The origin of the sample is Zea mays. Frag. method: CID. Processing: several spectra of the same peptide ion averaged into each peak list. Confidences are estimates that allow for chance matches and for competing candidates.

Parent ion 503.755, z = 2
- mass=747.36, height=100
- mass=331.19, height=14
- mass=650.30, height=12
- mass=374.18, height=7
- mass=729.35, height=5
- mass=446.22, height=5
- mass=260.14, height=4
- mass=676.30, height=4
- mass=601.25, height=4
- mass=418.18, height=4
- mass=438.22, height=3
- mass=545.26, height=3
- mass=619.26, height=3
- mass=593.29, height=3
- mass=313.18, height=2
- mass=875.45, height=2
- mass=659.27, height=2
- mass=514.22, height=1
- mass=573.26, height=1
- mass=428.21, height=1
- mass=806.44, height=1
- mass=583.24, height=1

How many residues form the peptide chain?
The peptide is 9 residues long.

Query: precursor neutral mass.
It is 1005.495 Da, since (m/z − 1.00728) × 2 gives that value.

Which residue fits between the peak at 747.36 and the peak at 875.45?
A residue mass of 128.09, that of lysine (K), matches the observed gap of 128.09.

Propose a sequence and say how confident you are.
MKPGFDPSK
How sure: firm
Alternatives: nothing close

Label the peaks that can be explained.
260.14  b2
313.18  y3-H2O
331.19  y3
374.18  y7++
428.21  y4-H2O
438.22  y8++
446.22  y4
514.22  internal-PGFDP
593.29  y5
601.25  internal-PGFDPS
650.30  y6
659.27  b6-NH3
676.30  b6
729.35  y7-H2O
747.36  y7
875.45  y8

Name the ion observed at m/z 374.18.
m/z 374.18 corresponds to y7++, i.e. the last 7 residues (PGFDPSK), charge 2+.

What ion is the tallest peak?
The peak at m/z 747.36 comes from y7, that is, the last 7 residues (PGFDPSK), charge 1+.